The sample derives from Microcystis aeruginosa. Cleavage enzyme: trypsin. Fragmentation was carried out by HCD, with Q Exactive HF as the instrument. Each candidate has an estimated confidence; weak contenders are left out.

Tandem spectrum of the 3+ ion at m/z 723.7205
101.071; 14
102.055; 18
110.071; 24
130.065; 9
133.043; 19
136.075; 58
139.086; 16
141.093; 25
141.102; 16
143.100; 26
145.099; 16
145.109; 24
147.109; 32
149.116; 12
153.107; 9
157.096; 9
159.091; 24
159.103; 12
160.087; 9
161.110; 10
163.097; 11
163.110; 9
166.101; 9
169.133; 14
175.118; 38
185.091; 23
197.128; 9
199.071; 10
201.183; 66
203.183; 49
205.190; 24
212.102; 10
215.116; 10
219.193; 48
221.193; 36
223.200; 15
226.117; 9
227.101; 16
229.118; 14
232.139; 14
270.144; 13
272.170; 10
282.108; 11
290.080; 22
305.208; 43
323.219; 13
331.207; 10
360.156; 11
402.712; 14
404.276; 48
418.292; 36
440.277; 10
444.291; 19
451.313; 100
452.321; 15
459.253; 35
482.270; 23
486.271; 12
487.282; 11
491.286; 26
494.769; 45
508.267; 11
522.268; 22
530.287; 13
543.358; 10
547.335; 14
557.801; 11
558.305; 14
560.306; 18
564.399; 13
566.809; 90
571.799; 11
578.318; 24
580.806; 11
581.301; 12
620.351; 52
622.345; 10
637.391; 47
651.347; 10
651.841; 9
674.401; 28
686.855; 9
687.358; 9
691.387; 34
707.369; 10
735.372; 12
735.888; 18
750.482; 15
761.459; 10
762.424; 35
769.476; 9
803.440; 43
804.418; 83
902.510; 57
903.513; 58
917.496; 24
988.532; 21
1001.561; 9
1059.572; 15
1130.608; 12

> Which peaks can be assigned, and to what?
y1 451.313; y2 637.391; y3 750.482; b1 491.286; b2 578.318; b4 804.418; b5 917.496; b6 988.532; b7 1059.572; b8 1130.608; b2-H2O 560.306; imm. E 102.055; imm. C(cam) 133.043; imm. W 159.091; tag ion 305.208

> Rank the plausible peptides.
1. (itraq8)-WSPELAAAC(cam)ELWK(itraq8): 99%